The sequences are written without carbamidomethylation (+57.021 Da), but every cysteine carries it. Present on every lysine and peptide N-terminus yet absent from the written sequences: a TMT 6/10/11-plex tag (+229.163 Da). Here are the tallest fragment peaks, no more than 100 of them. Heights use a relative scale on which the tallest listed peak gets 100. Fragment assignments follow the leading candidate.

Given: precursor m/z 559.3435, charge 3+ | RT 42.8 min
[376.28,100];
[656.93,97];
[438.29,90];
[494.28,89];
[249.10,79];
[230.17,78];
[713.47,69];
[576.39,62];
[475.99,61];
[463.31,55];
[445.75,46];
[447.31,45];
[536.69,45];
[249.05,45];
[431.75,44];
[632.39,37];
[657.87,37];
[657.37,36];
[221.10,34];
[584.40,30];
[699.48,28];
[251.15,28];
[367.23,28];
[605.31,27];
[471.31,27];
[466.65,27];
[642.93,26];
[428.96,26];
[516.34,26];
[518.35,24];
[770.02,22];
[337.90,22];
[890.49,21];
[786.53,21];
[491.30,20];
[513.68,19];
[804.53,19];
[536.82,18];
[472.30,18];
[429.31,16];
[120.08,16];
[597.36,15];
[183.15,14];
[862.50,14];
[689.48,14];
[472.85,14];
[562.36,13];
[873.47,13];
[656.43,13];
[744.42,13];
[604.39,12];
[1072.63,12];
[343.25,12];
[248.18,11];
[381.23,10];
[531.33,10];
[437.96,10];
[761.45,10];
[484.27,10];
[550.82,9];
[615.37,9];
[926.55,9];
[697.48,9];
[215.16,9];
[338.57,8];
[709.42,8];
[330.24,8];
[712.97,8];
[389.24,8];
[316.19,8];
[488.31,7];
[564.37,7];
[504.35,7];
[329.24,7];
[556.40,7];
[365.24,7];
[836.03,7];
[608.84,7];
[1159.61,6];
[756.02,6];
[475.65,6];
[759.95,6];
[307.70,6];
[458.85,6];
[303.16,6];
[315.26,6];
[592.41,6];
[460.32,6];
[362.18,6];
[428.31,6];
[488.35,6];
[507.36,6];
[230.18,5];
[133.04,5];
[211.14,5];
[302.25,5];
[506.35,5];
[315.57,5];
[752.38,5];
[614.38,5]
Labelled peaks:
ion	m/z
imm F	120.08
intact tag	230.17
b2²⁺	251.15
b3²⁺	307.70
y1	376.28
b4²⁺	381.23
b5²⁺	445.75
y2	463.31
b2-NH3	484.27
b6²⁺	494.28
b7²⁺	550.82
y3	576.39
b3-NH3	597.36
b3	614.38
y4	689.48
b4-NH3	744.42
b4	761.45
y5	786.53
a5	862.50
b5-NH3	873.47
b5	890.49
Best candidate: RDLFEPILSK
Est. probability: 0.99
Molecular formula: C72[13C]8H132N16[15N]2O20
Calculated mass: 1675.0074 Da
Precursor error: +0.7 ppm
Intensity explained: 30%
Source protein: Inositol hexakisphosphate kinase 1 (Ip6k1, Q9ESM0)
Position in protein: 305-314
Stretches of unproven order: R1-D2

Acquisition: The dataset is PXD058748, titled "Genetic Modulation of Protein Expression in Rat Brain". The sample was sourced from Rattus norvegicus. Experimental condition: material: whole brain. The enzyme used for digestion was trypsin. The instrument in this experiment was Orbitrap Fusion; ions were fragmented by HCD.